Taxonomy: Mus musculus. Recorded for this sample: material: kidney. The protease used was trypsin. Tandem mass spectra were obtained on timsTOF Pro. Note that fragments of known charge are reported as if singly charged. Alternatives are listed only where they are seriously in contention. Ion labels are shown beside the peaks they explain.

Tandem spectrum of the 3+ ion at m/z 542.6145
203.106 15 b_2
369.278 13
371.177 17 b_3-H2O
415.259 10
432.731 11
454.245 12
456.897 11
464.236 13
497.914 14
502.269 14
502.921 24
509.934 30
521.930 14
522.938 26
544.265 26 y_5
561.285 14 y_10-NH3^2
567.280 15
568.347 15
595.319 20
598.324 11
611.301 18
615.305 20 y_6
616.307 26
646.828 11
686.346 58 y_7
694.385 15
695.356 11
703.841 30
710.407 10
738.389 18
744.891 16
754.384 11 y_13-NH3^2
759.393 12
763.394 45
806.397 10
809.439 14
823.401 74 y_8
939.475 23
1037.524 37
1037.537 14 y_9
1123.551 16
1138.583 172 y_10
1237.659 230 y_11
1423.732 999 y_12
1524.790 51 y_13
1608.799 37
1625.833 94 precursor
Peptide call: TTWVTK(hib)HAAENPGK (confidence 0.90)
Modified residues: hydroxyisobutyrylation on K6
Molecular formula: C72H112N20O23
Calculated mass: 1624.8209 Da
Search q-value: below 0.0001